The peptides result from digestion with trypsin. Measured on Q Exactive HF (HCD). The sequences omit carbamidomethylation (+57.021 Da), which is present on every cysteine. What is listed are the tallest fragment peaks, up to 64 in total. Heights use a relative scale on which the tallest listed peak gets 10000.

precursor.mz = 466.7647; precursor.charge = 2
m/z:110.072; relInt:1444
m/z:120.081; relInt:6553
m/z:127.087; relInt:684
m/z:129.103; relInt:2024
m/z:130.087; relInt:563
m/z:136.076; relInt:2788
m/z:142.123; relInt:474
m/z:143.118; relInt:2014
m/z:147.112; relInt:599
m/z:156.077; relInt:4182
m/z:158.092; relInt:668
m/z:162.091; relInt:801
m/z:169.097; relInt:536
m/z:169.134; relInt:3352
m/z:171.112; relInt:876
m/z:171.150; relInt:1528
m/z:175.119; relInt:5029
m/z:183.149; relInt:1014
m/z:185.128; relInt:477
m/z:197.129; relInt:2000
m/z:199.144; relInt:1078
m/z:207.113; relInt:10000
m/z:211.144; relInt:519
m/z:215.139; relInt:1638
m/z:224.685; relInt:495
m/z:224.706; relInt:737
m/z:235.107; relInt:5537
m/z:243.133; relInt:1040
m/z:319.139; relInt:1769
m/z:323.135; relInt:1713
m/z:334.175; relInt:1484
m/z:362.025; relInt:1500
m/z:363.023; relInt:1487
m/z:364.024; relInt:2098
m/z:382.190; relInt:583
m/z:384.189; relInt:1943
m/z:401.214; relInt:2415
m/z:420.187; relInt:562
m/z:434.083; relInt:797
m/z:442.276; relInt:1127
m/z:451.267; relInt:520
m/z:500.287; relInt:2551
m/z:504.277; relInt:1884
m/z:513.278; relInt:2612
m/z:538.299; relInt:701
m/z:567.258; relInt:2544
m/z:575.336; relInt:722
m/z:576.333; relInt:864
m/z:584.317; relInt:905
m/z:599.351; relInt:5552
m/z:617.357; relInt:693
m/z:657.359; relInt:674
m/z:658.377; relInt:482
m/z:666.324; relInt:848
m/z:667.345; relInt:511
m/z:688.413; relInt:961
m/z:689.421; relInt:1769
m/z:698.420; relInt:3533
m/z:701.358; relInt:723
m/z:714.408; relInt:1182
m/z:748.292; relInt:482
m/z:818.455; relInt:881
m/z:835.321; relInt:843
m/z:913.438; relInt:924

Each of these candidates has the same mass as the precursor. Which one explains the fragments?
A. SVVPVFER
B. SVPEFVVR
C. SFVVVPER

C; SFVVVPER. Count the b and y ions that match: 1 for A, 1 for B and 7 for C.

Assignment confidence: very high
Identified fragments:
ion	m/z
imm. F	120.081
y1-NH3	158.092
int(VP-CO)	169.134
int(VV-CO)	171.150
y1	175.119
int(VP)	197.129
int(VV)	199.144
a2	207.113
b2	235.107
b3	334.175
y3-NH3	384.189
y3	401.214
y4	500.287
y5	599.351
y6	698.420